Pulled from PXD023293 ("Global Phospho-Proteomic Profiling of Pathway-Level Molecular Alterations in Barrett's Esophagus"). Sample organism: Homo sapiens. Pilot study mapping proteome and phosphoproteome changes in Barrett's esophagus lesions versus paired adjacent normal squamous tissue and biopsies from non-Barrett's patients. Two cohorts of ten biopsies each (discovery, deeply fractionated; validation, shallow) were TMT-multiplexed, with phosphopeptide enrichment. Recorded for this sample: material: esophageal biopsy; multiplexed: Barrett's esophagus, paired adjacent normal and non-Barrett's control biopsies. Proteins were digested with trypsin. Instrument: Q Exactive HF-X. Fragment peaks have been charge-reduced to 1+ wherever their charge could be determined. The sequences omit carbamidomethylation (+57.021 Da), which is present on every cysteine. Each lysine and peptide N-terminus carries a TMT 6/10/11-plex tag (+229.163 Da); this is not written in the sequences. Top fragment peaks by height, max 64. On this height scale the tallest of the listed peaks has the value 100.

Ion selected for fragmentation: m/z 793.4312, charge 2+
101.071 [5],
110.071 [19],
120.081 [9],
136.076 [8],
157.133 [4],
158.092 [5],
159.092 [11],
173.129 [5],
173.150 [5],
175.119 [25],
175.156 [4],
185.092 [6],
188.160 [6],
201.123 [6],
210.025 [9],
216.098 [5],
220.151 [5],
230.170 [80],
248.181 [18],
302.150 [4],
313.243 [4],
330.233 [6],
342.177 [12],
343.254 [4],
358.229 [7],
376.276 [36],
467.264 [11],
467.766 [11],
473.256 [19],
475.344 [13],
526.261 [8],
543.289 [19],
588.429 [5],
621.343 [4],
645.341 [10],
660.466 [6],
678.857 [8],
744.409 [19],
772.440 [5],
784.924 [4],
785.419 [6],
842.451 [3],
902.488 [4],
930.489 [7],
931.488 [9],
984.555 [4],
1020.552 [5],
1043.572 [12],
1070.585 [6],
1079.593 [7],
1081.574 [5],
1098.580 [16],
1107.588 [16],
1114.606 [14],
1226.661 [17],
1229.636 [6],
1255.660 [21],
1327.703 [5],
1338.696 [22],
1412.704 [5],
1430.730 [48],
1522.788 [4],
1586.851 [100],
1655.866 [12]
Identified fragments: [(175.12, "y1 +R"), (543.29, "y5"), (842.45, "y7 +WI"), (358.23, "b1 +Q"), (473.26, "b2 +D"), (645.34, "b4 +AT"), (744.41, "b5 +V"), (930.49, "b6 +W"), (1043.57, "b7 +I"), (158.09, "y1-17"), (342.18, "y3-17"), (526.26, "y5-17"), (330.23, "a1"), (902.49, "a6"), (784.92, "precursor-17^2+"), (101.07, "imm(Q)"), (159.09, "imm(W)"), (230.17, "whole tag"), (785.42, "precursor-17^2+ isotope")]
Assignment: QDATVWIPSPSR
Probability correct: 99%
Mods: only the fixed ones; Explained intensity: 33%; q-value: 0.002; Protein match: Pleckstrin homology domain-containing family A member 6 (PLEKHA6, Q9Y2H5); Position in protein: 418-429; Protein's organism: Homo sapiens; Measured neutral mass: 1584.848 Da; Residues whose order the peaks leave open: A3-T4, P8-S11